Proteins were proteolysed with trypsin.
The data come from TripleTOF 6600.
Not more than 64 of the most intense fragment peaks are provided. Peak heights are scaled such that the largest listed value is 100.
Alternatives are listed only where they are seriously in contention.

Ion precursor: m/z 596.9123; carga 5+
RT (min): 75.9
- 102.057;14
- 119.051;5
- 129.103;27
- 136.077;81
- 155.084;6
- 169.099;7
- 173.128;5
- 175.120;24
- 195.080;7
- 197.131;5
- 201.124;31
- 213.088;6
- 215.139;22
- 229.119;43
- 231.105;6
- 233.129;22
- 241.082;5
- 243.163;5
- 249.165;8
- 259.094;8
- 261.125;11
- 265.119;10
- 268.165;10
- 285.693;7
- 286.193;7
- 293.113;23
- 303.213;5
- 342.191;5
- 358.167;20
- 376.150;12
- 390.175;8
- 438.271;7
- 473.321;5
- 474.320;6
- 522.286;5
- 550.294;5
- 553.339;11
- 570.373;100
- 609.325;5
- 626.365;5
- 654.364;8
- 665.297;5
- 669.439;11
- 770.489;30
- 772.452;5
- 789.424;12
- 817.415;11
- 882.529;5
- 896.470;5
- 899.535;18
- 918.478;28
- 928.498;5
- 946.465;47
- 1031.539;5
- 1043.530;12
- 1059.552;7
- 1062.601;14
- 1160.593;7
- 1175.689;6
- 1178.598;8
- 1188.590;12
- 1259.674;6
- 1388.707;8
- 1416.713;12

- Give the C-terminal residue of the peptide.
  Arginine, symbol R.

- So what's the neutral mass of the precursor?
  A neutral mass of 2979.525 Da follows from (m/z − 1.00728) × 5.

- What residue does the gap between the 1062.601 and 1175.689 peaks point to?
  The gap is 113.088, which matches leucine or isoleucine (L/I), residue mass 113.084.

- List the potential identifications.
  * VEELPALRESYEPYELYETVPGLKR (confidence 99%)

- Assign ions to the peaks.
  102.057  Imm-E
136.077  Imm-Y
155.084  internal PG
169.099  internal PA
175.120  y1
197.131  internal VP
201.124  a2
229.119  b2
233.129  internal PY-CO
241.082  internal EE-H2O
259.094  internal EE
261.125  internal PY
265.119  internal YE-CO
268.165  internal PGL
285.693  y5(2+)
286.193  y2-NH3
293.113  internal YE
303.213  y2
358.167  b3
473.321  y4
522.286  y13(3+)
550.294  b5-H2O
553.339  y5-NH3
570.373  y5
654.364  internal PALRES
669.439  y6
770.489  y7
899.535  y8
1062.601  y9
1175.689  y10
1388.707  a12
1416.713  b12

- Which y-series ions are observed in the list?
  y1, y2, y4, y5, y6, y7, y8, y9, y10 and y13.

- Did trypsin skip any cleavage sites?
  2 missed, following R8 and K24.